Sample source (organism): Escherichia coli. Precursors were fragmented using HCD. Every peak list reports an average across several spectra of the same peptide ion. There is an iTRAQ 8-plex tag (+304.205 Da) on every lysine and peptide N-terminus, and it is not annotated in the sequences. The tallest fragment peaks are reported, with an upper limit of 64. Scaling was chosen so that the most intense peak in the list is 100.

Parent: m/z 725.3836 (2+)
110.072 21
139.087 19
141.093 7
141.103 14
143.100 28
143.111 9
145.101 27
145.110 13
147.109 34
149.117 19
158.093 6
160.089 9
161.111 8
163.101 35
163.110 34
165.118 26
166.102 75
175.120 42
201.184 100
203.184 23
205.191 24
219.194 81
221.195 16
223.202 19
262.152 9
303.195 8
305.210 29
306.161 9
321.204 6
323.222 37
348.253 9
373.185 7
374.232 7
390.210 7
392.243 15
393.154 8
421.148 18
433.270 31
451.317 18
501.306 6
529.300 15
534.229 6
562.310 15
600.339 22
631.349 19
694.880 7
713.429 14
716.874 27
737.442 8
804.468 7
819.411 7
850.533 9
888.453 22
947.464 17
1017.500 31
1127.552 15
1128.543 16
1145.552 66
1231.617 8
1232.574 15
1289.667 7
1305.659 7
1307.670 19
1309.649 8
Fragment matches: y1 = 175.12, y2 = 262.15, y3 = 390.21, y5 = 631.35, y7 = 888.45, y8 = 1017.50, b1 = 433.27, b2 = 562.31, b4 = 819.41, b5 = 947.46, y1-NH3 = 158.09, y3-NH3 = 373.19, precursor-NH3^2 = 716.87, whole tag = 305.21
Shortlist:
* QEQEQLQSR [almost certain, 99%]
Elemental formula: C52[13C]7H100N19[15N]O22 | Monoisotopic mass: 1448.7526 Da | Backbone bonds with an ion: 7 of 8 | Order not shown by the fragments: Q3-E4